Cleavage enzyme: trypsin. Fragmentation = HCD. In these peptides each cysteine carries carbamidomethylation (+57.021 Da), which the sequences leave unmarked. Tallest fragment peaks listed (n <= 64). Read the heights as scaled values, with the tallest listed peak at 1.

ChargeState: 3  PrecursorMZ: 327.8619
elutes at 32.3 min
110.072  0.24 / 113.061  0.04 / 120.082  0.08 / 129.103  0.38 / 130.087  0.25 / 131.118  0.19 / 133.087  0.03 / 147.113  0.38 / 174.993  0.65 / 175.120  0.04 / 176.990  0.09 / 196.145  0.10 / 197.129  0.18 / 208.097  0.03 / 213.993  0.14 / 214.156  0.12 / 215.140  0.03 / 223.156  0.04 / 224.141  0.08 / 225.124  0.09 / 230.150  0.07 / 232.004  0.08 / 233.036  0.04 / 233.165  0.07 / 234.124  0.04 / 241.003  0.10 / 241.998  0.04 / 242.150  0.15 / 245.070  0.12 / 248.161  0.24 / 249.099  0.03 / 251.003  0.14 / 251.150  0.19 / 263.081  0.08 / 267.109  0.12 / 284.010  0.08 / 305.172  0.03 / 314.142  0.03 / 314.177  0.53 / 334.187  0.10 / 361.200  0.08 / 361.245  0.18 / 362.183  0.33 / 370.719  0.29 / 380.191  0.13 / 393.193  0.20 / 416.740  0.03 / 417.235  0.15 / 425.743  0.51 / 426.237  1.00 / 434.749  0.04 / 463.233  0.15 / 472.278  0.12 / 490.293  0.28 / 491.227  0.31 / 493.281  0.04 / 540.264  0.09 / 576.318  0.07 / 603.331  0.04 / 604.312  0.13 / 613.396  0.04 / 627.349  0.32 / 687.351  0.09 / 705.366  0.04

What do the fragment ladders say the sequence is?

The precursor ion (m/z 327.8619, charge 3+) has a neutral mass of 980.564 Da.

Reading the y ions from the C-terminus, with water plus a proton (19.018) as the start:
y1 147.113: +128.095 = K
y2 248.161: +101.048 = T
y3 361.245: +113.084 = L/I
y4 490.293: +129.048 = E
y5 627.349: +137.056 = H
Delta mass, final y ion to intact peptide (MH+): 354.22 = an unassigned stretch

From these steps alone: (354.22 Da)HELTK. L stands for leucine or isoleucine, which have the same mass.

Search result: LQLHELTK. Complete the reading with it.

- LQL: calculated 354.227, observed 354.22
Peptide mass: 980.565 Da (calculated).

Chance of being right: 0.99
Fragment ions:
110.072  H immonium
129.103  y1-H2O
130.087  y1-NH3
147.113  y1
197.129  internal LT-H2O
214.156  a2
215.140  internal LT
223.156  internal LH-CO
224.141  b2-H2O
225.124  b2-NH3
230.150  y2-H2O
242.150  b2
248.161  y2
249.099  internal HE-H2O
251.150  internal LH
267.109  internal HE
305.172  y5-H2O(2+)
314.177  y5(2+)
361.245  y3
362.183  internal LHE-H2O
370.719  y6(2+)
380.191  internal LHE
425.743  y7-H2O(2+)
426.237  y7-NH3(2+)
434.749  y7(2+)
472.278  y4-H2O
490.293  y4
493.281  internal LHEL
603.331  b5-H2O
604.312  b5-NH3
627.349  y5